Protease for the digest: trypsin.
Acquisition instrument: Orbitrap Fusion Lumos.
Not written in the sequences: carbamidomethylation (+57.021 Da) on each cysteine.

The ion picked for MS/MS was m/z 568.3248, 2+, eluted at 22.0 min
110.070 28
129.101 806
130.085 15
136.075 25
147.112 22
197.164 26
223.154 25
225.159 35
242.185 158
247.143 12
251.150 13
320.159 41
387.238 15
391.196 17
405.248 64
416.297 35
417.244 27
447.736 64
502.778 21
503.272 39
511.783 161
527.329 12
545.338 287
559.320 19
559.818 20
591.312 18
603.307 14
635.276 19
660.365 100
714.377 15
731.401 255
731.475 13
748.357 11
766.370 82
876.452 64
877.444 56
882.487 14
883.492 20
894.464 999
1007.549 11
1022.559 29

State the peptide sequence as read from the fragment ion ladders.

For the precursor at m/z 568.3248 in charge state 2+, the neutral mass is 1134.635 Da.

From the C-terminus, the y series, with water plus one proton (19.018) as its origin:
y1 147.112: +128.094 = K
y3 416.297: +269.185 = tentatively L/I + R, order unknown
y4 545.338: +129.041 = E
y5 660.365: +115.027 = D
y6 731.401: +71.036 = A
y7 894.464: +163.063 = Y
y8 1022.559: +128.095 = K
Remaining mass between the last y ion and MH+: 113.08 = L/I

b-ion series, N-terminus onward, starting at 1.007 (a proton):
b2 242.185: +241.178 = tentatively K + L/I, order unknown
b3 405.248: +163.063 = Y
b(n) 591.312: +186.064 = tentatively W, or A + D, or E + G, order unknown
b(n) 876.452: +285.140 = tentatively E + R, or V + W, order unknown
Gap between the last b ion and the whole peptide (MH+, less water): 241.18 = tentatively K + L/I, order unknown

Given the precursor mass, the b ion at 876.452 and the y ion at 416.297 break bonds that are 156.10 apart: R
Given the precursor mass, the b ion at 876.452 and the y ion at 147.112 break bonds that are 113.09 apart: L/I

Result: LKYADERIK, 1134.640 Da (calculated). The steps do not tell L from I, so the letters chosen there are not shown by the ladders.

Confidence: almost certain, 99%
Assignments: 894.464 (y7) | 129.101 (y1-H2O) | 545.338 (y4) | 731.401 (y6) | 511.783 (y8^2) | 242.185 (b2) | 660.365 (y5) | 405.248 (b3) | 447.736 (y7^2) | 876.452 (b7) | 877.444 (y7-NH3) | 503.272 (y8-NH3^2) | 225.159 (b2-NH3) | 416.297 (y3) | 1022.559 (y8) | 136.075 (imm(Y)) | 147.112 (y1) | 502.778 (y8-H2O^2) | 559.818 (prec-H2O^2+i) | 559.320 (prec-H2O^2) | 591.312 (b5) | 714.377 (y6-NH3) | 387.238 (b3-H2O) | 130.085 (y1-NH3) | 527.329 (y4-H2O)